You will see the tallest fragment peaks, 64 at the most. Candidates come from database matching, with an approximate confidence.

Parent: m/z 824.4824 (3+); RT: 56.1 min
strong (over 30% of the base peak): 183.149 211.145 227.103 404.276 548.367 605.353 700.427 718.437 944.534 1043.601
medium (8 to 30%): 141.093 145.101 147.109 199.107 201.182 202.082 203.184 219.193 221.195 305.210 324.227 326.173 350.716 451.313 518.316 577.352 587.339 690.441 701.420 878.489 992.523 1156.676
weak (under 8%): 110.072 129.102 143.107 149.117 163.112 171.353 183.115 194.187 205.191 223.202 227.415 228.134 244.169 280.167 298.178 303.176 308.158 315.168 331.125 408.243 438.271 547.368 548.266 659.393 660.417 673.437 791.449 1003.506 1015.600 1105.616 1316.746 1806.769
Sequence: (itraq8)-VNSLPEVLPILNSNEPK(itraq8) 99%
Modifications: an iTRAQ 8-plex tag on the N-terminus and an iTRAQ 8-plex tag on K17
Molecular formula: C97[13C]14H187N27[15N]2O33
Monoisotopic mass: 2470.4256 Da
Error: -0.1 ppm
Intensity explained: 76%
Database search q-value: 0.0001
Neutral mass: 2470.425 Da
Residues the ladder does not order: P5-E6, P9-I10, N14-E15
Annotated peaks: int LP-CO 183.149; int PE-CO 199.107; int NS 202.082; int LP 211.145; int PE 227.103; int LN 228.134; intact tag 305.210; int LPI 324.227; int SNE 331.125; b1 404.276; int PILN 438.271; y1 451.313; b2 518.316; y2 548.367; a3 577.352; b3-H2O 587.339; b3 605.353; y3-H2O 659.393; a4 690.441; b4-H2O 700.427; b4-NH3 701.420; b4 718.437; y4 791.449; y5 878.489; b6 944.534; y6 992.523; a7 1015.600; b7 1043.601; y7 1105.616; b8 1156.676

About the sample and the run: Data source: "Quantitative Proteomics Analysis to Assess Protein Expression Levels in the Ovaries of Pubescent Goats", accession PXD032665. Material from Capra hircus was analysed. The sample: strain: Anhui white goat; material: ovary; itraq mix: prepubertal and pubertal ovaries. For digestion, trypsin was used. Data were collected on Q Exactive HF.